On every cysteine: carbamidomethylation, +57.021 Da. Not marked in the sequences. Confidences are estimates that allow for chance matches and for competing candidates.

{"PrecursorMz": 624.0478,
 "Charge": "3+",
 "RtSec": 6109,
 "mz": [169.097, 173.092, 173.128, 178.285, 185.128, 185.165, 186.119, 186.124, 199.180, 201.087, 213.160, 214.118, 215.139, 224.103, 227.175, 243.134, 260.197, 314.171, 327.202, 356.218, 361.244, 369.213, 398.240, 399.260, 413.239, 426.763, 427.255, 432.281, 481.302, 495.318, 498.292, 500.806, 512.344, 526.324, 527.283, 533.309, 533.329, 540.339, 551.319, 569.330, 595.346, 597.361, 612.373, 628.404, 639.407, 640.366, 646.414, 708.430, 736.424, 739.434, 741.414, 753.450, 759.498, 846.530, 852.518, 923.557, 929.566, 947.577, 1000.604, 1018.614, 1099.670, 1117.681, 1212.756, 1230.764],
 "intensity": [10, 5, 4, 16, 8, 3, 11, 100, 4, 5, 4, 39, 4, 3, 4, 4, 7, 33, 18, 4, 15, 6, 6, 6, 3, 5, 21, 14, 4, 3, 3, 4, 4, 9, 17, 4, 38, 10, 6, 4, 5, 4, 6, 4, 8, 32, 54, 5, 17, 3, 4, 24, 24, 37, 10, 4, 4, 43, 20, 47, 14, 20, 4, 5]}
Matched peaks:
260.197 y2
361.244 y3
432.281 y4
533.329 y5
646.414 y6
759.498 y7
846.530 y8
947.577 y9
1018.614 y10
1117.681 y11
1230.764 y12
214.118 b2
327.202 b3
398.240 b4
527.283 b5
640.366 b6
753.450 b7
852.518 b8
923.557 b9
628.404 y6-H2O
929.566 y9-H2O
1000.604 y10-H2O
500.806 y10-H2O^2
1099.670 y11-H2O
1212.756 y12-H2O
736.424 b7-NH3
186.124 a2
612.373 a6
173.092 AT internal
185.128 LA internal
185.165 VL-CO internal
199.180 LL-CO internal
201.087 AE internal
213.160 VL internal
215.139 LT internal
227.175 LL internal
243.134 EL internal
314.171 LAE internal
356.218 ELL internal
399.260 LLTA internal
413.239 VLAE internal
427.255 LAEL internal
Candidate sequences:
1) NVLAELLVATSLLTATLK (high)
Modifications: none | Chemical formula: C85H152N20O26 | Matched intensity: 85% | Backbone bonds with an ion: 15 of 17 | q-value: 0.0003 | From protein: 33 kDa chaperonin (hslO, P0A6Y7) | Order taken from the database: N1-V2, L17-K18

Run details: The sample under study is from Escherichia coli. Digestion of the proteins employed trypsin. The instrument in this experiment was Orbitrap Fusion Lumos.